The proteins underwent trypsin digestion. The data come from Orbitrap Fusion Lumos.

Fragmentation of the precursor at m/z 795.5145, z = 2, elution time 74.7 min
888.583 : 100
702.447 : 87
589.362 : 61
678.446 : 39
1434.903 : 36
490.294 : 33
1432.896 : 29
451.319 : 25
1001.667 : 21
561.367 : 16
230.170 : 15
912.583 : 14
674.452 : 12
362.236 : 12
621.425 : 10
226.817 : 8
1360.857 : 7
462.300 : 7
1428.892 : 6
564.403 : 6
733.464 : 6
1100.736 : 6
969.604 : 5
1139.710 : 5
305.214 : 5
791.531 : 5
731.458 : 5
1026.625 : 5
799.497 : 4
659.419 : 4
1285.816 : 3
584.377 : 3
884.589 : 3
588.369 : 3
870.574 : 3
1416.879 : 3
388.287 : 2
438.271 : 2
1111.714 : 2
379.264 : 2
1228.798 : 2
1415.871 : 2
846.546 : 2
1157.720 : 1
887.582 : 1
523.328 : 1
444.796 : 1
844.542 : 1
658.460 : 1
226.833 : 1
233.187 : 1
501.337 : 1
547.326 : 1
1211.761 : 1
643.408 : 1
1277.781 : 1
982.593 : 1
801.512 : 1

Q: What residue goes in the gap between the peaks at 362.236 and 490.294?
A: The spacing comes out at 128.058. That corresponds to glutamine (Q), residue mass 128.059.

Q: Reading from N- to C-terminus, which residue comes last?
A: K = lysine.

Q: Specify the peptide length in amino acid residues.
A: 10 residues in total.

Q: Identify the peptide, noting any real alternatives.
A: [TMTpro]-GQVLPIGGLK[TMTpro]
Confidence: very strong

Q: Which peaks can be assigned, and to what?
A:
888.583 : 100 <y6>
702.447 : 87 <b4>
589.362 : 61 <b3>
678.446 : 39 <y4>
1434.903 : 36 <n/a>
490.294 : 33 <b2>
1432.896 : 29 <n/a>
451.319 : 25 <y1>
1001.667 : 21 <y7>
561.367 : 16 <a3>
230.170 : 15 <n/a>
912.583 : 14 <b6>
674.452 : 12 <a4>
362.236 : 12 <b1>
621.425 : 10 <y3>
226.817 : 8 <n/a>
1360.857 : 7 <n/a>
462.300 : 7 <a2>
1428.892 : 6 <n/a>
564.403 : 6 <y2>
733.464 : 6 <n/a>
1100.736 : 6 <y8>
969.604 : 5 <b7>
1139.710 : 5 <b9>
305.214 : 5 <intact tag>
791.531 : 5 <y5>
731.458 : 5 <n/a>
1026.625 : 5 <b8>
799.497 : 4 <b5>
659.419 : 4 <n/a>
1285.816 : 3 <n/a>
584.377 : 3 <n/a>
884.589 : 3 <a6>
588.369 : 3 <n/a>
870.574 : 3 <n/a>
1416.879 : 3 <n/a>
388.287 : 2 <n/a>
438.271 : 2 <internal QVLP>
1111.714 : 2 <a9>
379.264 : 2 <n/a>
1228.798 : 2 <y9>
1415.871 : 2 <n/a>
846.546 : 2 <n/a>
1157.720 : 1 <n/a>
887.582 : 1 <n/a>
523.328 : 1 <n/a>
444.796 : 1 <y6 2+>
844.542 : 1 <n/a>
658.460 : 1 <n/a>
226.833 : 1 <n/a>
233.187 : 1 <n/a>
501.337 : 1 <y7 2+>
547.326 : 1 <n/a>
1211.761 : 1 <y9-NH3>
643.408 : 1 <n/a>
1277.781 : 1 <n/a>
982.593 : 1 <n/a>
801.512 : 1 <n/a>